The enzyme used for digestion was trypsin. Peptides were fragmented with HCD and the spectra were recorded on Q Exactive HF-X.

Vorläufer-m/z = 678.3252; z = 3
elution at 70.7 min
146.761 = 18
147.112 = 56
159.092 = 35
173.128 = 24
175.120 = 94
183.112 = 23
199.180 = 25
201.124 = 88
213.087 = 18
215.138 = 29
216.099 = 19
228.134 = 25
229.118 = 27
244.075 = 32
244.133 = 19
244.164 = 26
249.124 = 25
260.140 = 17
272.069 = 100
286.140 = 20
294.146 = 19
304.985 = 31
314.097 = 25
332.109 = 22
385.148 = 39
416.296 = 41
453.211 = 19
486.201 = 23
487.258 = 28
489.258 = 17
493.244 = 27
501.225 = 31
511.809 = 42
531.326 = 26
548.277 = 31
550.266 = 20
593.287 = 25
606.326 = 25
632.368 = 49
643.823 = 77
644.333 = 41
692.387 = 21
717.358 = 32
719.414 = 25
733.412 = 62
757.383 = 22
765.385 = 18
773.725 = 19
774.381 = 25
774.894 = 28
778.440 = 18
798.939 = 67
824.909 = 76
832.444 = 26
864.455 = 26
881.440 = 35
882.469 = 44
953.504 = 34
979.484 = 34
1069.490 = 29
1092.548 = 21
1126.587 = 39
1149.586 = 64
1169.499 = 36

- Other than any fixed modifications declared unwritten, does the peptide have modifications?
  Yes. The peptide carries the following: cyclisation to pyroglutamate on the N-terminus and carbamidomethylation on C2.

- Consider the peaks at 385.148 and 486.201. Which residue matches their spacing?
  The residue matching the gap of 101.053 is threonine (T), residue mass 101.048.

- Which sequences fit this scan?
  {"(pyro)-QC(cam)LTNFHGLDMTTDKLR": "99%"}

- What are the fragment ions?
  - b2, 272.069
- y1, 175.120
- int LD-CO, 201.124
- y11²⁺, 643.823
- y14²⁺, 824.909
- y10, 1149.586
- y6, 733.412
- y5, 632.368
- y3, 416.296
- b3, 385.148
- b10, 1169.499
- y15²⁺, 881.440
- y8, 979.484
- a2, 244.075
- y12²⁺, 717.358
- int LT, 215.138
- int LD, 229.118
- y4, 531.326
- y7, 864.455
- y13²⁺, 774.381
- b4, 486.201
- y9, 1092.548
- int GLD, 286.140
- int TN, 216.099
- y13-H2O²⁺, 765.385

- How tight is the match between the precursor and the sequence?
  The error is +1.5 ppm relative to the theoretical m/z of 678.3242.